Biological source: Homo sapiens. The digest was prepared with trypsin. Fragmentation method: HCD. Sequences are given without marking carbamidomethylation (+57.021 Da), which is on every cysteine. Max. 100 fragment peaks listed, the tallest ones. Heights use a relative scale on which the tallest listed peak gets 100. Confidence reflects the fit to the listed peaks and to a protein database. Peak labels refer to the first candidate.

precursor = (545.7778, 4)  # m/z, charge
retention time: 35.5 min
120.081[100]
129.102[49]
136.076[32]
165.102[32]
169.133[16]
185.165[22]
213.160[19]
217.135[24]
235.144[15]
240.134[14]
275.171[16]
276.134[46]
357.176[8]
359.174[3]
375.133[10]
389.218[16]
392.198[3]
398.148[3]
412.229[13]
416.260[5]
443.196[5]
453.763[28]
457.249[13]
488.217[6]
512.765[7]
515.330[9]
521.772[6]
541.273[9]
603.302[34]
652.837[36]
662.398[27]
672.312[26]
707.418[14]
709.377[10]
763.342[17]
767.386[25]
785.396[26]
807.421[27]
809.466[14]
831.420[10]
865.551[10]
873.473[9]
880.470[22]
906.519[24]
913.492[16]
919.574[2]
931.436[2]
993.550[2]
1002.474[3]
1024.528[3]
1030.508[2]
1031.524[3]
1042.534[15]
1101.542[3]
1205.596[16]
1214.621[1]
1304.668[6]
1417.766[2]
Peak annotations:
ion	m/z
y3	275.171
y4	412.229
y5	541.273
y6	672.312
y7	785.396
y8	913.492
y8^2+	457.249
y9	1042.534
y9^2+	521.772
y10	1205.596
y10^2+	603.302
y11	1304.668
y11^2+	652.837
y12^2+	709.377
b2	276.134
b3	389.218
b6	763.342
y1-18	129.102
y7-18	767.386
y9-18	1024.528
y9-18^2+	512.765
IV-28 internal	185.165
IV internal	213.160
NEI internal	357.176
IMN internal	359.174
MNE internal	375.133
MEH internal	398.148
IMNE internal	488.217
immonium F	120.081
immonium Y	136.076
Proposed sequence: FQIMNEIVYEKIMEHAGK (99%)
Mods: none | Error: +0.7 ppm | Share of listed intensity explained: 65% | Protein's organism: Homo sapiens | Measured neutral mass: 2179.082 Da | Residues the ladder does not order: F1-Q2, M4-E6, A16-K18